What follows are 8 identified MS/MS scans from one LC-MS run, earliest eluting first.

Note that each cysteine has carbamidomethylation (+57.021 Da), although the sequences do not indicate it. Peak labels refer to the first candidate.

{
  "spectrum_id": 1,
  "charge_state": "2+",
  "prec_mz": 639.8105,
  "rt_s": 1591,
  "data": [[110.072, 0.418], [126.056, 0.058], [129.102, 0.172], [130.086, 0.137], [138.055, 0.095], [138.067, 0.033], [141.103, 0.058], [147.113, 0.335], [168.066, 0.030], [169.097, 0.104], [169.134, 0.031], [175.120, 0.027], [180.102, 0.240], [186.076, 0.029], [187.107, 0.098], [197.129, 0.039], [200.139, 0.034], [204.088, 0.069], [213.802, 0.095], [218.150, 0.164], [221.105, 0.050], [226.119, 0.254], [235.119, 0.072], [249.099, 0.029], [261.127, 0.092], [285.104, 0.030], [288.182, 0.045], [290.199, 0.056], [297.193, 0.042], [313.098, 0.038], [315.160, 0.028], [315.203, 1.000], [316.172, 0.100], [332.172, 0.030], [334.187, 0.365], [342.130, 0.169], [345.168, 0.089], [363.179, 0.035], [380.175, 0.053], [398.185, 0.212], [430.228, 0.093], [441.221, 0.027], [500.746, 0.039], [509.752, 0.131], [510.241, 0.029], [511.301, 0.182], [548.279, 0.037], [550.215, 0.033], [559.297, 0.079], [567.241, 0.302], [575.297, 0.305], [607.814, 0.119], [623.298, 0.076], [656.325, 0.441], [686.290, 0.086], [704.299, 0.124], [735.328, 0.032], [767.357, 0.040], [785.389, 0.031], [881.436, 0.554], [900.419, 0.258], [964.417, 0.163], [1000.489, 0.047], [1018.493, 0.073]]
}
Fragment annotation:
- y(1) +K, 147.113
- y(2) +A, 218.150
- y(3) +P, 315.203
- y(4) +D, 430.228
- y(6) +PE, 656.325
- y(8) +PQ, 881.436
- y(8)(2+), 441.221
- y(9) +H, 1018.493
- y(9)(2+), 509.752
- b(2) +LM[Oxidation], 261.127
- b(3) +H, 398.185
- b(5) +PQ, 623.298
- b(8) +PED, 964.417
- y(1)-H2O, 129.102
- y(1)-NH3, 130.086
- y(2)-H2O, 200.139
- y(3)-H2O, 297.193
- y(7)-NH3, 767.357
- y(9)-H2O, 1000.489
- y(9)-H2O(2+), 500.746
- b(2)-CH4SO, 197.129
- b(3)-CH4SO, 334.187
- b(3)-H2O, 380.175
- b(5)-CH4SO, 559.297
- b(7)-CH4SO, 785.389
- b(8)-CH4SO, 900.419
- precursor-CH4SO(2+), 607.814
- PA-CO internal, 141.103
- PA internal, 169.097
- PQ internal, 226.119
- HP internal, 235.119
- M[Oxidation]H internal, 285.104
- PED internal, 342.130
- HPQ internal, 363.179
- PQPED internal, 567.241
- Imm-H, 110.072
Possible sequences:
1. LM[Oxidation]HPQPEDPAK (confidence 99%)
Modified residues: oxidation on M2 | Calculated monoisotopic mass: 1277.6074 Da | Precursor error: -0.8 ppm | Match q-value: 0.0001 | Taxon: Mus musculus | Order not fixed by the main ion series: L1-M2, P4-Q5, P6-E7

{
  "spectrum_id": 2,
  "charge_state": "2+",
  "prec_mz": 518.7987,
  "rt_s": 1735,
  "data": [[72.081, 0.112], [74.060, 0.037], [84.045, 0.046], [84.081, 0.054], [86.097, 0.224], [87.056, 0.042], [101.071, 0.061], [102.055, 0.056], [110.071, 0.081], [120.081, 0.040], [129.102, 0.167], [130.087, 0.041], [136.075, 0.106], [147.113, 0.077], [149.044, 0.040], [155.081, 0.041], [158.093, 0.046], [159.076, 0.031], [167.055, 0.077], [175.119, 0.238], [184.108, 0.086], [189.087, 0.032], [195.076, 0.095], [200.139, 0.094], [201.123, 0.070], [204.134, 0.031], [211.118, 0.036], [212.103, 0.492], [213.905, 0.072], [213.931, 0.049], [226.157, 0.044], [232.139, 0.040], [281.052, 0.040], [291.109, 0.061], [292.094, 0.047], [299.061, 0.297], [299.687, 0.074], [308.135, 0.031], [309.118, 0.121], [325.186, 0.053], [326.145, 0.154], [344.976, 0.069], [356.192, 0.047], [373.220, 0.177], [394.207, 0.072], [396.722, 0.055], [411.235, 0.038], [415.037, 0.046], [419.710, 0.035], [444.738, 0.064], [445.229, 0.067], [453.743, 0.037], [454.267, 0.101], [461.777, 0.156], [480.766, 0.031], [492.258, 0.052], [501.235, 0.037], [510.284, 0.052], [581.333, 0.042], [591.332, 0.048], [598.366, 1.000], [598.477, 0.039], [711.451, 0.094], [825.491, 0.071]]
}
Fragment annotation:
- y(1) +R, 175.119
- y(3) +PT, 373.220
- y(5) +PK, 598.366
- y(5)(2+), 299.687
- y(6) +I, 711.451
- y(7) +N, 825.491
- y(8)(2+) +P, 461.777
- b(2) +NP, 212.103
- b(3) +N, 326.145
- y(1)-NH3, 158.093
- y(3)-NH3, 356.192
- b(2)-NH3, 195.076
- b(3)-H2O, 308.135
- b(3)-NH3, 309.118
- a(1), 87.056
- a(2), 184.108
- precursor-NH3(2+), 510.284
- PK internal, 226.157
- PNI internal, 325.186
- Imm-T, 74.060
- Imm-K-NH3, 84.081
- Imm-L/I, 86.097
Possible sequences:
1. NPNIPKPTR (confidence 99%)
Modified residues: none | Calculated monoisotopic mass: 1035.5825 Da | Precursor error: +0.3 ppm | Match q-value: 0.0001 | Taxon: Mus musculus | Order not fixed by the main ion series: P5-K6, P7-T8

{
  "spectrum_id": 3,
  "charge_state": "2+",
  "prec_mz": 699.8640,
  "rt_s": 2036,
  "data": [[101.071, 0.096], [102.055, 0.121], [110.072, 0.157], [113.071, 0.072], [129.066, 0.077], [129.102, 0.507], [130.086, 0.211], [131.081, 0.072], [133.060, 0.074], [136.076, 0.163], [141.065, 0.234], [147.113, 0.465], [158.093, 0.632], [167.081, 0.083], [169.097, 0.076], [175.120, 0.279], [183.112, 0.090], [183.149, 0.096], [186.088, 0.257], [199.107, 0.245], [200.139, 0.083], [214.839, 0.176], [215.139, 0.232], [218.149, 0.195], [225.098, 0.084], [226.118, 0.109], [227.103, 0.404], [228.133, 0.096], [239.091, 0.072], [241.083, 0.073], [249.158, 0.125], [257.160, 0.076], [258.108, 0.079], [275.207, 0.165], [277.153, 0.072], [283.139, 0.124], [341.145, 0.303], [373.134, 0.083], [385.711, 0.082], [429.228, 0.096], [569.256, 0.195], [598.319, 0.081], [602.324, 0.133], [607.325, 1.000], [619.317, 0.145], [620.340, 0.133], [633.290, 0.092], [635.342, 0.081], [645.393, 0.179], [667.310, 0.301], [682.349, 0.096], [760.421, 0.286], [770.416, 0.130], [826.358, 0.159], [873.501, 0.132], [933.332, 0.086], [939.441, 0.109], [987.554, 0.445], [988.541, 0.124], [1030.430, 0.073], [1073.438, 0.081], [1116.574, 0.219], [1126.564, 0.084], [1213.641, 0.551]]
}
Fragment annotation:
- y(1) +K, 147.113
- y(2) +K, 275.207
- y(5) +EQI, 645.393
- y(6) +D, 760.421
- y(7) +L, 873.501
- y(8) +N, 987.554
- y(10) +PE, 1213.641
- y(10)(2+), 607.325
- b(2) +NA, 186.088
- b(3) +P, 283.139
- y(1)-H2O, 129.102
- y(1)-NH3, 130.086
- y(10)-H2O(2+), 598.319
- a(2), 158.093
- AP internal, 169.097
- PE-CO internal, 199.107
- NL-CO internal, 200.139
- PE internal, 227.103
- NL internal, 228.133
- EQ internal, 258.108
- PEN internal, 341.145
- DEQ internal, 373.134
- PENLD internal, 569.256
- Imm-Q, 101.071
- Imm-E, 102.055
Possible sequences:
1. NAPENLDEQIKK (confidence 99%)
Modified residues: none | Calculated monoisotopic mass: 1397.7151 Da | Precursor error: -1.2 ppm | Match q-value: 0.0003 | Taxon: Mus musculus | Order not fixed by the main ion series: N1-A2, E8-I10

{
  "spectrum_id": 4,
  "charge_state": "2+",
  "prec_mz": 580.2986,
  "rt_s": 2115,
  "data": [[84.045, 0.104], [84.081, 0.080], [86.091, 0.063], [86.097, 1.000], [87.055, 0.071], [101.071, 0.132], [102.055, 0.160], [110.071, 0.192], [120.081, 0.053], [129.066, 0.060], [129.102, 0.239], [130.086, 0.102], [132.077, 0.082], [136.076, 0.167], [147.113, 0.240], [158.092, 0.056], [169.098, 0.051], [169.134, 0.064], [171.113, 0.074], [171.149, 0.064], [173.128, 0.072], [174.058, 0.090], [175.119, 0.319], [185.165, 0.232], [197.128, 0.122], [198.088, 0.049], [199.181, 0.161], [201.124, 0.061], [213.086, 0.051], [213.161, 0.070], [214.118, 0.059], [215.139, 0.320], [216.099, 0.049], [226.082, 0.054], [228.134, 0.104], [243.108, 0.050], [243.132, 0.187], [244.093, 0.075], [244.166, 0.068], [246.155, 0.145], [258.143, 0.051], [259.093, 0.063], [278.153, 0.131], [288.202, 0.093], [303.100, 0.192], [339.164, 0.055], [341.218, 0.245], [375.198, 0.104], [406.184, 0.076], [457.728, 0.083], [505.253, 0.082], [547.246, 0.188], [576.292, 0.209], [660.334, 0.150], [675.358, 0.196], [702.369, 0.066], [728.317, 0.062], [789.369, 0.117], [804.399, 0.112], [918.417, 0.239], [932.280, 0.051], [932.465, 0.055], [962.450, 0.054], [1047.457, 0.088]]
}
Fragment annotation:
- y(1) +R, 175.119
- y(2) +A, 246.155
- y(3) +C, 406.184
- y(4) +V, 505.253
- y(5) +A, 576.292
- y(6) +V, 675.358
- y(7) +E, 804.399
- y(8) +Q, 932.465
- b(2) +LN, 228.134
- y(1)-NH3, 158.092
- y(8)-H2O(2+), 457.728
- b(3)-NH3, 339.164
- Imm-E-H2O, 84.045
- Imm-L/I, 86.097
- Imm-N, 87.055
- Imm-Q, 101.071
- Imm-E, 102.055
Possible sequences:
1. LNQEVAVCAR (confidence 99%)
Modified residues: only the fixed ones | Calculated monoisotopic mass: 1158.5815 Da | Precursor error: +1.0 ppm | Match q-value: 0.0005 | Taxon: Mus musculus | Order not fixed by the main ion series: L1-N2
Another precursor seems to contribute: IEEELGDEAR/2 at m/z 580.77, with b(2) 243.132, y(3) 375.198, y(5) 547.246, y(7) 789.369, y(8) 918.417, y(9) 1047.457

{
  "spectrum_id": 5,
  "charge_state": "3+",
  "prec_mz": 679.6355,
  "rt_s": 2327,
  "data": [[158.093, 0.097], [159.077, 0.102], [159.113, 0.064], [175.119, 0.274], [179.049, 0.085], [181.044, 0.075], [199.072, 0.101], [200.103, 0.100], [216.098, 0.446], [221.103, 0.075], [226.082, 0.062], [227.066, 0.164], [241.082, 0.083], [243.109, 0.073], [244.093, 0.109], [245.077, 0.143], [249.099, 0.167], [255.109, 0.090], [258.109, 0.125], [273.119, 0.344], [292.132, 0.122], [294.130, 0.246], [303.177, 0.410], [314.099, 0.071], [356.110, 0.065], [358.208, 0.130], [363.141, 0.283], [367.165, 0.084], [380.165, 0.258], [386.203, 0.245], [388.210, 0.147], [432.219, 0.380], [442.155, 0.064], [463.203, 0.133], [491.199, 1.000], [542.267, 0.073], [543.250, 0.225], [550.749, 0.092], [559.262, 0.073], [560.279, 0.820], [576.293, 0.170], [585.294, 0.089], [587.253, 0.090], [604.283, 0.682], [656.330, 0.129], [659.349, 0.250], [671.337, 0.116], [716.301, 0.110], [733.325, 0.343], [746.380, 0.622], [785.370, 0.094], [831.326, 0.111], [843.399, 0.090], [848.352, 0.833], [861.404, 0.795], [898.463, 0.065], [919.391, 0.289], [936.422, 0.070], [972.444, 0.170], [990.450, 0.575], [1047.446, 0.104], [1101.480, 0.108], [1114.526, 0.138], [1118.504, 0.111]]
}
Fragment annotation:
- y(1) +R, 175.119
- y(3) +GA, 303.177
- y(4) +E, 432.219
- y(5) +Q, 560.279
- y(6) +V, 659.349
- y(7) +S, 746.380
- y(8) +D, 861.404
- y(9) +E, 990.450
- y(10) +Q, 1118.504
- b(2) +[Gln->pyro-Glu]-QH, 249.099
- b(3) +N, 363.141
- b(4) +Q, 491.199
- b(5) +L, 604.283
- b(6) +E, 733.325
- b(6)(2+), 367.165
- b(7) +D, 848.352
- b(8) +A, 919.391
- b(9) +Q, 1047.446
- y(1)-NH3, 158.093
- y(5)-H2O, 542.267
- y(5)-NH3, 543.250
- y(8)-H2O, 843.399
- y(9)-H2O, 972.444
- y(10)-NH3, 1101.480
- y(10)-H2O(2+), 550.749
- b(5)-NH3, 587.253
- b(5)-NH3(2+), 294.130
- b(6)-NH3, 716.301
- b(7)-NH3, 831.326
- a(2), 221.103
- a(4), 463.203
- a(5), 576.293
- AQ internal, 200.103
- ED-H2O internal, 227.066
- NQ internal, 243.109
- ED internal, 245.077
- QE internal, 258.109
- HNQ internal, 380.165
Possible sequences:
1. [Gln->pyro-Glu]-QHNQLEDAQEDSVQEGAR (confidence 99%)
Modified residues: cyclisation to pyroglutamate on the N-terminus | Calculated monoisotopic mass: 2035.8831 Da | Precursor error: +0.8 ppm | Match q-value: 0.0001 | Taxon: Mus musculus | Order not fixed by the main ion series: Q1-H2, G16-A17

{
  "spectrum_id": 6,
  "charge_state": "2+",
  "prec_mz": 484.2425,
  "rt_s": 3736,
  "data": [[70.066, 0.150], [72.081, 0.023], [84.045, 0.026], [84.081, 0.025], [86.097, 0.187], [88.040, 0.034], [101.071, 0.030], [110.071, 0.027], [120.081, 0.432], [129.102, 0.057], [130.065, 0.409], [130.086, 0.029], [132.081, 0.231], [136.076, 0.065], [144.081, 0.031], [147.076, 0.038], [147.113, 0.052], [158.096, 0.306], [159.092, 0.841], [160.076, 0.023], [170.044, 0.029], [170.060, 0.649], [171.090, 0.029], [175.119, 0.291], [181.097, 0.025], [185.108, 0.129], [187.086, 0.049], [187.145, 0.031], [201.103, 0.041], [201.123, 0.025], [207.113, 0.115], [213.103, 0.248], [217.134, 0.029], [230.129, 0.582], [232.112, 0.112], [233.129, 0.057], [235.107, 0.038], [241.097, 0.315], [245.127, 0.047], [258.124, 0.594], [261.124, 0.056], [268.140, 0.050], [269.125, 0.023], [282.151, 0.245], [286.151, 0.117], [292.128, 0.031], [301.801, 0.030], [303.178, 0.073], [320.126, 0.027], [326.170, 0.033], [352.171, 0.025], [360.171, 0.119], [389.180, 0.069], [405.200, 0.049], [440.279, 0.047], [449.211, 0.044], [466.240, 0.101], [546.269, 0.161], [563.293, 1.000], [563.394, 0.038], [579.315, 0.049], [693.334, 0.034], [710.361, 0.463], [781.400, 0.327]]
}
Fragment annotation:
- y(1) +R, 175.119
- y(2) +Q, 303.178
- y(3) +Y, 466.240
- y(4) +P, 563.293
- y(4)(2+), 282.151
- y(5) +F, 710.361
- y(6) +A, 781.400
- b(2) +WA, 258.124
- y(2)-NH3, 286.151
- y(3)-NH3, 449.211
- y(4)-NH3, 546.269
- y(5)-NH3, 693.334
- a(2), 230.129
- FP-CO internal, 217.134
- PY-CO internal, 233.129
- FP internal, 245.127
- PY internal, 261.124
- YQ internal, 292.128
- PYQ internal, 389.180
- Imm-P, 70.066
- Imm-Q-NH3, 84.045
- Imm-Q, 101.071
- Imm-F, 120.081
- Imm-Y, 136.076
- Imm-W, 159.092
Possible sequences:
1. WAFPYQR (confidence 99%)
Modified residues: none | Calculated monoisotopic mass: 966.4712 Da | Precursor error: -0.8 ppm | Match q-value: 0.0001 | Taxon: Mus musculus | Order not fixed by the main ion series: none

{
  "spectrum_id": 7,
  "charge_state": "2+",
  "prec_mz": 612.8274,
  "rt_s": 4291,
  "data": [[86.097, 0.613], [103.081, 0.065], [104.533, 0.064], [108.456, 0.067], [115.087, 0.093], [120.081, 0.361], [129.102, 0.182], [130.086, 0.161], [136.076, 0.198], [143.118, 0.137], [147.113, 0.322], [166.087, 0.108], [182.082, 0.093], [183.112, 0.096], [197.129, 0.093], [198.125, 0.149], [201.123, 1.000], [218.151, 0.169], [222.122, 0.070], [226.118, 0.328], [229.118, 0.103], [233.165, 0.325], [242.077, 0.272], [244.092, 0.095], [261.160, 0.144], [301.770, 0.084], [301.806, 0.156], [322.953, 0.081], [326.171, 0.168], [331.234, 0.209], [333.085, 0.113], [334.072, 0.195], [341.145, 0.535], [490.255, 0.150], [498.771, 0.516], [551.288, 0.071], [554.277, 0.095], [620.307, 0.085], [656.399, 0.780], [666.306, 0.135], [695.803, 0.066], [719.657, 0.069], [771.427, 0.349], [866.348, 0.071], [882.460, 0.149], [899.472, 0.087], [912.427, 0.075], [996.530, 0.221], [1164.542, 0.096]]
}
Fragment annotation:
- y(1) +K, 147.113
- y(2) +A, 218.151
- y(3) +L, 331.234
- y(6) +PLD, 656.399
- y(7) +D, 771.427
- y(8) +Q, 899.472
- y(9) +P, 996.530
- y(9)(2+), 498.771
- b(2) +DL, 229.118
- b(3) +P, 326.171
- b(6) +QDP, 666.306
- y(1)-H2O, 129.102
- y(1)-NH3, 130.086
- y(8)-NH3, 882.460
- y(9)-NH3(2+), 490.255
- a(2), 201.123
- PQ-CO internal, 198.125
- PQ internal, 226.118
- QD internal, 244.092
- PQD internal, 341.145
- Imm-L/I, 86.097
Possible sequences:
1. DLPQDPLDLAK (confidence 99%)
Modified residues: none | Calculated monoisotopic mass: 1223.6398 Da | Precursor error: +0.4 ppm | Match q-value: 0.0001 | Taxon: Mus musculus | Order not fixed by the main ion series: D1-L2, L7-D8

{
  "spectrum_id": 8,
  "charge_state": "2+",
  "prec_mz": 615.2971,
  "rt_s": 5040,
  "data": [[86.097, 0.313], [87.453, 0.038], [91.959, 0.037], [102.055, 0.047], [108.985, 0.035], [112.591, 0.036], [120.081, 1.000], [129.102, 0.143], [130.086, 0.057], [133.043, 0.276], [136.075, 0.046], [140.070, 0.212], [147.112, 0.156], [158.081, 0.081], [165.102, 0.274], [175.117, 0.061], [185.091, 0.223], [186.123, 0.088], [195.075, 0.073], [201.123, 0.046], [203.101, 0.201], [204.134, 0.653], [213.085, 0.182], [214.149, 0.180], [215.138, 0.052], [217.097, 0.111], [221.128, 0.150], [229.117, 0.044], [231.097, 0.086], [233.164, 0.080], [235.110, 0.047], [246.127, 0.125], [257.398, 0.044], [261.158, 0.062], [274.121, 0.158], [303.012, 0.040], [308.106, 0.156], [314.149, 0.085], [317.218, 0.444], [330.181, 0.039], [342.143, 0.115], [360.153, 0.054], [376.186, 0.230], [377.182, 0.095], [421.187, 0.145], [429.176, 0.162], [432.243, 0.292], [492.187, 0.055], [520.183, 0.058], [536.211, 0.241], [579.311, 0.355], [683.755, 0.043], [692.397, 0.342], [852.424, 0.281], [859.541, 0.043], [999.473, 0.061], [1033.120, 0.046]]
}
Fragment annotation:
- y(1) +K, 147.112
- y(2) +G, 204.134
- y(3) +I, 317.218
- y(4) +D, 432.243
- y(5) +F, 579.311
- y(6) +L, 692.397
- y(7) +C, 852.424
- b(2) +ET, 231.097
- y(1)-H2O, 129.102
- y(1)-NH3, 130.086
- y(2)-H2O, 186.123
- b(2)-H2O, 213.085
- b(3)-H2O, 360.153
- b(4)-H2O, 520.183
- a(1), 102.055
- a(2), 203.101
- DI-CO internal, 201.123
- DI internal, 229.117
- LF-CO internal, 233.164
- CL-CO internal, 246.127
- LF internal, 261.158
- CL internal, 274.121
- FC internal, 308.106
- LFD internal, 376.186
- FCL internal, 421.187
- Imm-L/I, 86.097
- Imm-F, 120.081
- Imm-C(cam), 133.043
Possible sequences:
1. ETFCLFDIGK (confidence 99%)
Modified residues: only the fixed ones | Calculated monoisotopic mass: 1228.5798 Da | Precursor error: -0.1 ppm | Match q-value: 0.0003 | Order not fixed by the main ion series: E1-T2

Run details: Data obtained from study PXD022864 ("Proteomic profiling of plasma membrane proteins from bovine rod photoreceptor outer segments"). Organisms in this study: Bos taurus and Mus musculus. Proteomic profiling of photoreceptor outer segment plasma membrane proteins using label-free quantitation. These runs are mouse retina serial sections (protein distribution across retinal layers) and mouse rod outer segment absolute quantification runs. The sample: material: retina serial section; section number: 3. Proteins were digested with trypsin. Tandem mass spectra were obtained on Q Exactive HF by means of HCD fragmentation.